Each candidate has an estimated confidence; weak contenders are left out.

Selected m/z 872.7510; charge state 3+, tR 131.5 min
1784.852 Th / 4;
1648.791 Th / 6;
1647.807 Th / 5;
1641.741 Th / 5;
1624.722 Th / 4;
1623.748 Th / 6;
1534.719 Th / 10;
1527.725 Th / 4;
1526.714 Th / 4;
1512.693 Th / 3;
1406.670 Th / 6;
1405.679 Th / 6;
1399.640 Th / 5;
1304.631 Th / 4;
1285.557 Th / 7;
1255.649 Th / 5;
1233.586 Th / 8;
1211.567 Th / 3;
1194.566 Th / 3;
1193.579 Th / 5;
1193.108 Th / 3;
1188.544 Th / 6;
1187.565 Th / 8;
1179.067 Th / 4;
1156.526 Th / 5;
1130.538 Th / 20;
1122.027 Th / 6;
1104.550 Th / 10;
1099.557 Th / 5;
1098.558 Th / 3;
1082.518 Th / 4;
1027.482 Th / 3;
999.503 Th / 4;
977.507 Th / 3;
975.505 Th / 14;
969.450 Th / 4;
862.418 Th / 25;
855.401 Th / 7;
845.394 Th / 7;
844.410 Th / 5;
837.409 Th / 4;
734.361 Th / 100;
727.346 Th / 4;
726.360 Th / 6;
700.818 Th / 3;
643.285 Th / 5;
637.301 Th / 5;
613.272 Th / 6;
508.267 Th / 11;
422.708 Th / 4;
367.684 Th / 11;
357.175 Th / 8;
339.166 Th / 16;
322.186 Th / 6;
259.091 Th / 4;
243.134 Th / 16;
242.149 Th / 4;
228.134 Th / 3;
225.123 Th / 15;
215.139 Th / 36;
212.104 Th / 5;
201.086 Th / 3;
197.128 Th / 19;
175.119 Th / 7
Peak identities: y1 = 175.119 | internal AE = 201.086 | internal NP = 212.104 | a2 = 215.139 | b2-H2O = 225.123 | internal LN = 228.134 | internal LQ = 242.149 | b2 = 243.134 | internal EE = 259.091 | y2 = 322.186 | b3-H2O = 339.166 | b3 = 357.175 | y5^2 = 367.684 | y6-H2O^2 = 422.708 | y3 = 508.267 | internal PNTYH = 613.272 | y4 = 637.301 | internal PNTYHI = 726.360 | y5 = 734.361 | y6-H2O = 844.410 | y6-NH3 = 845.394 | y6 = 862.418 | b8 = 969.450 | y7 = 975.505 | b9 = 1082.518 | y8 = 1104.550 | y18-NH3^2 = 1122.027 | y18^2 = 1130.538 | y19^2 = 1187.565 | b10 = 1211.567 | y9 = 1233.586 | y10 = 1304.631 | y11 = 1405.679 | b13 = 1512.693 | y12 = 1534.719 | b14-H2O = 1623.748 | b14-NH3 = 1624.722 | b14 = 1641.741 | y13 = 1647.807 | y14 = 1784.852
Putative peptide: ELNPNTYHIETAEELQPEWFR (confidence 0.99)
Mods: none
Calculated mass: 2615.2292 Da
Intensity explained: 77%
Bond coverage: 16 of 20
Protein: 4-hydroxy-3-methylbut-2-enyl diphosphate reductase (ispH, O67625)
Protein positions: 233-253
Taxon: Aquifex aeolicus
Order not fixed by the main ion series: E1-L2, P4-Y7

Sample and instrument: Species of origin: Aquifex aeolicus. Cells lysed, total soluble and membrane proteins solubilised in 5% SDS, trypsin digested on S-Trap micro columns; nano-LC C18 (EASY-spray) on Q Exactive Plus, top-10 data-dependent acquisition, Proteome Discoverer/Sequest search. The sample: strain: VF5; material: cells; medium: SME mineral medium with thiosulfate under H2/CO2; time: late exponential phase; extract: total protein extract (5% SDS), S-Trap digestion. Proteins were proteolysed with trypsin. Peptides were fragmented with HCD.